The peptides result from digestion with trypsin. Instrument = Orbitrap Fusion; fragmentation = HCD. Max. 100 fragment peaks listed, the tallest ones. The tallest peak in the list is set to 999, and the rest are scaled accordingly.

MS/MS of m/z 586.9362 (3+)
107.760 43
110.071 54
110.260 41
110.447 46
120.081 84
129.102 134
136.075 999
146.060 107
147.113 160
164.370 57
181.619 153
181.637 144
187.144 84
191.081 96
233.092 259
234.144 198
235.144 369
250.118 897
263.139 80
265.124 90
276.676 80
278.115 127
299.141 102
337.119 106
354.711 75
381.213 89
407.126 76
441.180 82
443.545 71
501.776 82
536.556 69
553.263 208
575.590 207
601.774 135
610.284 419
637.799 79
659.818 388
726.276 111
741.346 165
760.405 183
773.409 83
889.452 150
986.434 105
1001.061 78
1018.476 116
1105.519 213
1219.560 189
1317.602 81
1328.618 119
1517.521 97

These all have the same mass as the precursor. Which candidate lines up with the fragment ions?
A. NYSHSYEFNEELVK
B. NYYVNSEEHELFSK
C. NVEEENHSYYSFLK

NYYVNSEEHELFSK, choice B. Series b and y, matched ions: 4 for A, 14 for B and 1 for C.

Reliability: very high
Peak identities:
imm Y: 136.08
a2: 250.12
y10^2: 610.28
y11^2: 659.82
int. YV-CO: 235.14
y9: 1105.52
y9^2: 553.26
y2: 234.14
y10: 1219.56
y6: 760.41
y12^2: 741.35
y1: 147.11
y7: 889.45
y10-NH3^2: 601.77
y1-H2O: 129.10
b2: 278.12
y8: 1018.48
y3: 381.21
imm F: 120.08
b3: 441.18
int. YV: 263.14
imm H: 110.07